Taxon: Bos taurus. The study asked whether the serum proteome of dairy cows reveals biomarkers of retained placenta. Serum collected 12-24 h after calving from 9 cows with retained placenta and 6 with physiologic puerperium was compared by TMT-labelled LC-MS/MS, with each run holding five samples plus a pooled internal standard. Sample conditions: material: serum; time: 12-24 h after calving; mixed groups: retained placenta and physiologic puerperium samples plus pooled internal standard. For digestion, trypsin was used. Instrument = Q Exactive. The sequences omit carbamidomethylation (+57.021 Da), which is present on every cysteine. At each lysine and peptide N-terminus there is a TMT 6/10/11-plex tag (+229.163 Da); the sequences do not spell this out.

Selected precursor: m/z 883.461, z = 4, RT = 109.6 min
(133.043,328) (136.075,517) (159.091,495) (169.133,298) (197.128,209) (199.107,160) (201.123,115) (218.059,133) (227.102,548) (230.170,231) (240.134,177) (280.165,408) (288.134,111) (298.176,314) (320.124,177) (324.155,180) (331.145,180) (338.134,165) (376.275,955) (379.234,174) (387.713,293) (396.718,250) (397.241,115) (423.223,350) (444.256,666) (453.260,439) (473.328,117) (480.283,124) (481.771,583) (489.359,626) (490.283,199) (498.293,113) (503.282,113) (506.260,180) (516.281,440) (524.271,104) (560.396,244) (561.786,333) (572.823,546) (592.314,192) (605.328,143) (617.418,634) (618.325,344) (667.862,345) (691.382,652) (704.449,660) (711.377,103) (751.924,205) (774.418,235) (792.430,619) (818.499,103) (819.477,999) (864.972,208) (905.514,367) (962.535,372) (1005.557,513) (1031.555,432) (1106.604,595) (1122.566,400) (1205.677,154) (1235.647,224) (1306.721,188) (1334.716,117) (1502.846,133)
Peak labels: y(1) = 376.28 | y(2) = 489.36 | y(3) = 560.40 | y(4) = 617.42 | y(5) = 704.45 | y(6) = 819.48 | y(7) = 1005.56 | y(7)++ = 503.28 | y(8) = 1106.60 | y(9) = 1205.68 | y(10) = 1306.72 | y(12) = 1502.85 | y(12)++ = 751.92 | y(14)++ = 864.97 | b(4) = 592.31 | b(5) = 691.38 | b(6) = 792.43 | b(7) = 905.51 | b(8) = 962.54 | b(9) = 1122.57 | b(10) = 1235.65 | b(11) = 1334.72 | b(6)-H2O = 774.42 | internal PV-CO = 169.13 | internal PV = 197.13 | internal PE-CO = 199.11 | internal TV = 201.12 | internal GC = 218.06 | internal PE = 227.10 | internal PVT-H2O = 280.17 | internal TW = 288.13 | internal PVT = 298.18 | internal SSY-H2O = 320.12 | internal PEP = 324.16 | internal LGC = 331.15 | internal SSY = 338.13 | internal PEPV = 423.22 | internal PVTVT = 498.29 | internal PEPVT = 524.27 | Imm-C(cam) = 133.04 | Imm-Y = 136.08 | Imm-W = 159.09 | tag ion = 230.17
Leading candidate: SSSTVTLGCLVSSYMPEPVTVTWN(+0.98)SGALK (0.99)
Modifications: deamidation on N24; Chemical formula: C150[13C]8H254N34[15N]2O50S2; Calculated monoisotopic mass: 3529.8090 Da; Share of listed intensity explained: 70%; Measured neutral mass: 3529.815 Da; Order taken from the database: S1-T4, S12-M15, P16-E17, P18-V19